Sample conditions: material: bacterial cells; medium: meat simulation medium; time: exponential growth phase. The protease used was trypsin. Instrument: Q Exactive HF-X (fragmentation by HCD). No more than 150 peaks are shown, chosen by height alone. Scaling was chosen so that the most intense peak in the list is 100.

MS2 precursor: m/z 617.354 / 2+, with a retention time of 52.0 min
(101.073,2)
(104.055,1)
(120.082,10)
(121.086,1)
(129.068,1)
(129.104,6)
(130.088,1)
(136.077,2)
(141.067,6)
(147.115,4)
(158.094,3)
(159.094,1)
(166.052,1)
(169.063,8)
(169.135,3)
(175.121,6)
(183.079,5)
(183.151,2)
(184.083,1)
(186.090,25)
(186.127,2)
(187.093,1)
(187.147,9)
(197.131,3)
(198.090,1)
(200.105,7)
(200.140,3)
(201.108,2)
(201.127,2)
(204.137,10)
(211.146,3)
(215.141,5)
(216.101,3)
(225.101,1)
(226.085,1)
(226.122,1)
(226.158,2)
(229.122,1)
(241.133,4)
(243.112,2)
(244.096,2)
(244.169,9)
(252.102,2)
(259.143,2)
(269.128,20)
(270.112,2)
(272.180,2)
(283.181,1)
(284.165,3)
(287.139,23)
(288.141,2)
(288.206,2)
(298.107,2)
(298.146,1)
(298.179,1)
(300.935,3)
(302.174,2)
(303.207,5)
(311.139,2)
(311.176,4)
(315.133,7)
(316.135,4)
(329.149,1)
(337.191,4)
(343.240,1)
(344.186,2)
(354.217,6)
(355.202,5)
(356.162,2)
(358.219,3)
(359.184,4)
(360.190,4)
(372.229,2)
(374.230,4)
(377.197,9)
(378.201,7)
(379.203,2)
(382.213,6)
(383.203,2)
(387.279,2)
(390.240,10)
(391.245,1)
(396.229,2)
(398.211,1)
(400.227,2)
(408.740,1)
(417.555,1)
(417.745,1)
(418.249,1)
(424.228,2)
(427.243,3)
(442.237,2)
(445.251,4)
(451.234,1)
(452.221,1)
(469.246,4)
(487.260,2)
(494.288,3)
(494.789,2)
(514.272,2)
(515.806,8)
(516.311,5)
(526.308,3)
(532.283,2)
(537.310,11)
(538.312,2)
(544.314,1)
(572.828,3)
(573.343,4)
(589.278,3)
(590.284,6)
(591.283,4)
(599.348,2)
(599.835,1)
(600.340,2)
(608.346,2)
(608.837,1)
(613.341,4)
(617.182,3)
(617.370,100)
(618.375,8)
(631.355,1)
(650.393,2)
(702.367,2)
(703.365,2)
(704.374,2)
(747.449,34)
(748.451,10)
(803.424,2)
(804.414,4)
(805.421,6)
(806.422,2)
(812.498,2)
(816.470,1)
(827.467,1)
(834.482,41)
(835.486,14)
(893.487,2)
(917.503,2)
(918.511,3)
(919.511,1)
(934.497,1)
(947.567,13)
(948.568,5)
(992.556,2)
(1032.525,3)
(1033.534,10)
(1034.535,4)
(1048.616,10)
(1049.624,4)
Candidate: ANTLSPIFSVGK (99%)
Formula: C56H92N14O17
Backbone bonds with an ion: 10 of 11
Order taken from the database: A1-N2
Labelled peaks: 120.082 immonium F, 121.086 immonium F 13C, 129.104 y1-H2O, 130.088 y1-NH3, 147.115 y1, 158.094 a2, 169.063 b2-NH3, 183.151 int. PI-CO, 186.090 b2, 186.127 y2-H2O, 187.093 b2 13C, 187.147 int. TL-CO, 197.131 int. TL-H2O, 198.090 int. NT-H2O, 201.127 int. LS, 204.137 y2, 211.146 int. PI, 215.141 int. TL, 216.101 int. NT, 259.143 a3, 269.128 b3-H2O, 270.112 b3-NH3, 284.165 int. TLS-H2O, 287.139 b3, 288.141 b3 13C, 298.179 int. LSP, 302.174 int. TLS, 303.207 y3, 358.219 int. PIF, 372.229 y4-H2O, 374.230 y7²⁺, 382.213 b4-H2O, 390.240 y4, 391.245 y4 13C, 400.227 b4, 408.740 y8-H2O²⁺, 417.745 y8²⁺, 418.249 y8²⁺ 13C, 445.251 int. SPIF, 469.246 b5-H2O, 487.260 b5, 515.806 y10-H2O²⁺, 516.311 y10-H2O²⁺ 13C, 537.310 y5, 538.312 y5 13C, 572.828 y11-H2O²⁺, 608.346 precursor-H2O²⁺, 608.837 precursor-NH3²⁺, 650.393 y6, 747.449 y7, 748.451 y7 13C, 816.470 y8-H2O, 834.482 y8, 835.486 y8 13C, 947.567 y9, 948.568 y9 13C, 1048.616 y10, 1049.624 y10 13C